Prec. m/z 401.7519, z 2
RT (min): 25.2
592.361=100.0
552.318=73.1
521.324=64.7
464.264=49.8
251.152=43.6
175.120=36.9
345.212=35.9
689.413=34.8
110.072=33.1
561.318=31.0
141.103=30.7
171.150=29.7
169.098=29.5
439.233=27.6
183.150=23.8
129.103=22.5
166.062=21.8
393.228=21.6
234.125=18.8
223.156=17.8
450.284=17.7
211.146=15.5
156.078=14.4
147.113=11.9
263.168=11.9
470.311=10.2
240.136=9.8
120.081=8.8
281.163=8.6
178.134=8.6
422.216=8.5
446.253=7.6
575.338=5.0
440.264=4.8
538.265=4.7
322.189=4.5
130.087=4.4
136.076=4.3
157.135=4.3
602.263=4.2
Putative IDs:
#1 LPAAFRK: 0.99
PTMs: none
Mass error: +3.9 ppm
Explained intensity: 40%
Explained peaks:
592.361=100.0 = y5
552.318=73.1 = ?
521.324=64.7 = y4
464.264=49.8 = ?
251.152=43.6 = ?
175.120=36.9 = ?
345.212=35.9 = y6(2+)
689.413=34.8 = y6
110.072=33.1 = ?
561.318=31.0 = ?
141.103=30.7 = ?
171.150=29.7 = ?
169.098=29.5 = ?
439.233=27.6 = ?
183.150=23.8 = a2
129.103=22.5 = y1-H2O
166.062=21.8 = ?
393.228=21.6 = ?
234.125=18.8 = ?
223.156=17.8 = ?
450.284=17.7 = y3
211.146=15.5 = b2
156.078=14.4 = ?
147.113=11.9 = y1
263.168=11.9 = ?
470.311=10.2 = ?
240.136=9.8 = internal PAA
120.081=8.8 = F immonium
281.163=8.6 = ?
178.134=8.6 = ?
422.216=8.5 = ?
446.253=7.6 = internal AAFR
575.338=5.0 = y5-NH3
440.264=4.8 = ?
538.265=4.7 = ?
322.189=4.5 = ?
130.087=4.4 = y1-NH3
136.076=4.3 = ?
157.135=4.3 = ?
602.263=4.2 = ?

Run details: Sample from Homo sapiens. The digesting enzyme was trypsin. Fragmentation technique: HCD.